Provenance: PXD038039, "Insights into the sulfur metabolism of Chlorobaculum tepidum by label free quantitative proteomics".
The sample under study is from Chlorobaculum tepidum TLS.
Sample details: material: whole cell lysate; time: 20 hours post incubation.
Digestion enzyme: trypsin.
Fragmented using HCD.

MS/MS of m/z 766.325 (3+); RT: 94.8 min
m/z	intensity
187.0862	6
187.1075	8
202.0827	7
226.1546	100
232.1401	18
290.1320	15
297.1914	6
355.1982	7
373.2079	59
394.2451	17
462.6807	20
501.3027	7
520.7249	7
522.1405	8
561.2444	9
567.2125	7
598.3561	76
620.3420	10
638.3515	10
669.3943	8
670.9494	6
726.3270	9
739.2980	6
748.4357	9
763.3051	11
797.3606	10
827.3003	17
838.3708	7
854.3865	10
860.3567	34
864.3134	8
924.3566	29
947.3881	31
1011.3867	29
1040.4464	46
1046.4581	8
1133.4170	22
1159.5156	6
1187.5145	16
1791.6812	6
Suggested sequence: MAVSHAEAGADFVSPSDM(ox)MDGR
Reliability: 50%
Runners-up: MAVSHAEAGADFVSPSDMM(ox)DGR [40%]
The site of the modification is ambiguous.
Precursor neutral mass: 2295.953 Da
Fragment annotation (top candidate):
187.0862	6	?
187.1075	8	?
202.0827	7	?
226.1546	100	?
232.1401	18	y2+
290.1320	15	?
297.1914	6	?
355.1982	7	?
373.2079	59	?
394.2451	17	?
462.6807	20	y8++
501.3027	7	?
520.7249	7	b11++
522.1405	8	?
561.2444	9	y5-CH4SO+
567.2125	7	?
598.3561	76	?
620.3420	10	?
638.3515	10	?
669.3943	8	?
670.9494	6	?
726.3270	9	b7+
739.2980	6	?
748.4357	9	?
763.3051	11	y7-CH4SO+
797.3606	10	b8+
827.3003	17	y7+
838.3708	7	?
854.3865	10	b9+
860.3567	34	y8-CH4SO+
864.3134	8	?
924.3566	29	y8+
947.3881	31	y9-CH4SO+
1011.3867	29	y9+
1040.4464	46	b11+
1046.4581	8	y10-CH4SO+
1133.4170	22	?
1159.5156	6	a12+
1187.5145	16	b12+
1791.6812	6	?